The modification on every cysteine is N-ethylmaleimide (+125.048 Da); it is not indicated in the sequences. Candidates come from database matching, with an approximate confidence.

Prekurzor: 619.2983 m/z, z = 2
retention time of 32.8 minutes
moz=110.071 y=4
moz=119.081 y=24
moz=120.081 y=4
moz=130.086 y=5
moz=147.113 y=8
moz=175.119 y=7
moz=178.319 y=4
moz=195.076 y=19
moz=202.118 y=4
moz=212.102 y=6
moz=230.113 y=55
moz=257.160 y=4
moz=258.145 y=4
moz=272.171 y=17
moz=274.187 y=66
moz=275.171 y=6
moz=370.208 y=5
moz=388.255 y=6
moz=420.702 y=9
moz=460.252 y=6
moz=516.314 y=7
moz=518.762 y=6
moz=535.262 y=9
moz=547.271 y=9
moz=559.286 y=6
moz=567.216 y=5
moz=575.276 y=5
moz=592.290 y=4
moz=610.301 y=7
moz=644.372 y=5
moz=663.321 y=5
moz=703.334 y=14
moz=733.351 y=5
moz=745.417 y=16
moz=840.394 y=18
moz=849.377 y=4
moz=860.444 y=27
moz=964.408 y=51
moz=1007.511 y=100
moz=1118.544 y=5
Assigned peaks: y1 175.119 | y2 274.187 | y4 460.252 | y5 575.276 | y6 703.334 | y7 840.394 | y7^2 420.702 | y9^2 518.762 | y10^2 547.271 | b6 535.262 | b7 663.321 | b9 849.377 | b10 964.408 | y2-17 257.160 | parent-18^2 610.301 | GGP internal 212.102 | imm. H 110.071
Likeliest peptide: SGGPVHQDADVR
Reliability: 99%
Mods: none
Calculated mass: 1236.5847 Da
Mass error: -2.2 ppm
Intensity explained: 40%
Backbone bonds with an ion: 9 of 11
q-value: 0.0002
Observed mass: 1236.582 Da
Termini: one end was not made by the enzyme
Residues the ladder does not order: S1-G2, P4-V5

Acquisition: Organisms in this study: Yarrowia lipolytica and Rhodotorula toruloides. Conditions of this sample: strain: IFO0880; material: cells; method: label-free data-dependent acquisition, Orbitrap Fusion Lumos. enzyme=trypsin. The method of fragmentation was HCD.